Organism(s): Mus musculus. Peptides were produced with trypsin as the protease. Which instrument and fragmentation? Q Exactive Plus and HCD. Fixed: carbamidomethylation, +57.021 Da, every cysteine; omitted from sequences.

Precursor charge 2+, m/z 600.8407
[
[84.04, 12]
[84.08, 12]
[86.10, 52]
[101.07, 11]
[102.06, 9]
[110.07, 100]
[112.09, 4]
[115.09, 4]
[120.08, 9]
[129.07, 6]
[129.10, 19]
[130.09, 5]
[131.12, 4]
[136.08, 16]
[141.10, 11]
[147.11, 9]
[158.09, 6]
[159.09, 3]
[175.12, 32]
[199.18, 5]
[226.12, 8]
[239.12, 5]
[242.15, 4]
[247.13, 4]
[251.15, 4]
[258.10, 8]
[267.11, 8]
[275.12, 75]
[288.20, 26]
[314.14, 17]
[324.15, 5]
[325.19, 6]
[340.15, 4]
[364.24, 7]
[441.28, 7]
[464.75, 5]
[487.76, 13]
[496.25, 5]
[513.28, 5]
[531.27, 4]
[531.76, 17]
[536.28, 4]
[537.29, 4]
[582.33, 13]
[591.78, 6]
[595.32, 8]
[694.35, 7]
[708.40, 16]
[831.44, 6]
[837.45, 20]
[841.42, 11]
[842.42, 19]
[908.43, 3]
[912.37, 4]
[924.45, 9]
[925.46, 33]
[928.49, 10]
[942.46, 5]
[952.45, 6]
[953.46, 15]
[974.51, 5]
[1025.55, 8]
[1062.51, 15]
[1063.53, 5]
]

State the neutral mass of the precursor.
From (m/z − 1.00728) × 2 we get 1199.667 Da.

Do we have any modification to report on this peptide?
Nope.

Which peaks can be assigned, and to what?
175.12 [y1+ +R], 496.25 [y4+ +YAS], 595.32 [y5+ +V], 708.40 [y6+ +L], 837.45 [y7+ +E], 974.51 [y8+ +H], 487.76 [y8++], 364.24 [b3+ +LLH], 158.09 [y1-NH3+], 199.18 [a2+], 84.04 [imm(E-H2O)], 86.10 [imm(L/I)], 102.06 [imm(E)], 110.07 [imm(H)], 112.09 [imm(R-NH3)], 136.08 [imm(Y)]

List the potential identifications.
LLHELVYASR
Posterior probability: 0.99

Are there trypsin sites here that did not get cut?
It has none.

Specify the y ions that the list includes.
y1, y4, y5, y6, y7 and y8.